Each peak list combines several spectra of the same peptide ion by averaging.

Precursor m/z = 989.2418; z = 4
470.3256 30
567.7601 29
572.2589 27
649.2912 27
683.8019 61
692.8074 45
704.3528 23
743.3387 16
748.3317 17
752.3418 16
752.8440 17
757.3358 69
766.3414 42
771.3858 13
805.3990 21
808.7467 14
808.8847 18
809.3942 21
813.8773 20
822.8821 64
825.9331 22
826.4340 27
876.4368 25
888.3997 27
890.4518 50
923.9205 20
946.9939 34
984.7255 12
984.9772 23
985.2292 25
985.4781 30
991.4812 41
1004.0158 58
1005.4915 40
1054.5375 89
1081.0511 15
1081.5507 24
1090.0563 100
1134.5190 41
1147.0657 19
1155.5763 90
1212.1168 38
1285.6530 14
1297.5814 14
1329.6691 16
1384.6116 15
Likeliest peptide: KPTTEFTAEEYSFLMATNLESAYHLC[+57.0215]QIAHPLLK (good)
PTMs: carbamidomethylation on C26; Bonds covered: 15 of 33
Identified fragments: 1090.0563 (y19^2), 1155.5763 (y20^2), 1054.5375 (y18^2), 757.3358 (b13-18^2), 822.8821 (b14^2), 683.8019 (b12-18^2), 1004.0158 (y17^2), 890.4518 (y15^2), 692.8074 (b12^2), 766.3414 (b13^2), 1134.5190 (b10), 1212.1168 (y21^2), 946.9939 (y16^2), 985.4781 (precursor-17^4 iso2), 470.3256 (y4), 567.7601 (b10^2), 649.2912 (b11^2), 888.3997 (b15^2), 826.4340 (y14^2 iso1), 985.2292 (precursor-17^4 iso1), 876.4368 (b8), 1081.5507 (y19-17^2), 704.3528 (b6), 984.9772 (precursor-17^4), 825.9331 (y14^2), 805.3990 (b7), 813.8773 (b14-18^2), 923.9205 (b16^2), 1147.0657 (y20-17^2), 1384.6116 (b12), 1081.0511 (y19-18^2), 1297.5814 (b11), 1285.6530 (y22^2), 984.7255 (precursor-18^4)

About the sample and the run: The sample originates from Zea mays. Note that fragmentation was by CID.